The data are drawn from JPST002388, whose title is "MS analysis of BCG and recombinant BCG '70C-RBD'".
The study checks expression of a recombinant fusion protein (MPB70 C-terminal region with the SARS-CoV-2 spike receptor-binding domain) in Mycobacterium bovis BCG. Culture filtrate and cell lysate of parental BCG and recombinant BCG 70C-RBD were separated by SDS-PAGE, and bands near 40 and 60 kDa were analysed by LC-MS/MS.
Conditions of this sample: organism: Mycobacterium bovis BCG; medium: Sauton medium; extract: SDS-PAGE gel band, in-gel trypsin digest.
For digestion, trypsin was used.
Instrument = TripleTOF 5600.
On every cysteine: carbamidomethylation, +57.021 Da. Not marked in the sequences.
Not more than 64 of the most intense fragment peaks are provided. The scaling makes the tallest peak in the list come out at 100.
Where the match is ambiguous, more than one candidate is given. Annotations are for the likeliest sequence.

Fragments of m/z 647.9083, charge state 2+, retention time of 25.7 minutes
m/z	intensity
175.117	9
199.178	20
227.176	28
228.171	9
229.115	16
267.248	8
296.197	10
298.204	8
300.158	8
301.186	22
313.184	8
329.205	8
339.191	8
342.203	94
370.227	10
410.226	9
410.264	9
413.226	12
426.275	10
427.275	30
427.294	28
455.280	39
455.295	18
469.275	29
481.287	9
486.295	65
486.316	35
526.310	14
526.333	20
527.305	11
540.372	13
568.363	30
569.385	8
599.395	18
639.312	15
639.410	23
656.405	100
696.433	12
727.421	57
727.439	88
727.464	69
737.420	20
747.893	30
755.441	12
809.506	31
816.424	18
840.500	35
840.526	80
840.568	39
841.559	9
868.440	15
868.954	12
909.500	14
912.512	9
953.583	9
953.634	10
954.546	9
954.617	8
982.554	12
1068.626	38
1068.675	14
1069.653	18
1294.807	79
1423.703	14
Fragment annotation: y1 +R = 175.117, y4 +PTL = 486.295, y5 +I = 599.395, y6 +G = 656.405, y7 +A = 727.439, y8 +I = 840.526, y9 +L = 953.634, y10 +D = 1068.626, b2 +LL = 227.176, b3 +D = 342.203, b4 +L = 455.280, b5 +I = 568.363, b6 +A = 639.410, b7 +G = 696.433, b8 +I = 809.506, y4-NH3 = 469.275, y10-NH3²⁺ = 526.310, a2 = 199.178, a4 = 427.294, a5 = 540.372, precursor = 1294.807, internal LD = 229.115
First choice: LLDLIAGIPTLR (0.99)
Mods: none; Mass error: +0.0 ppm; Matched intensity: 55%; Bonds covered: 8 of 11; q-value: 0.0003; Measured neutral mass: 1293.802 Da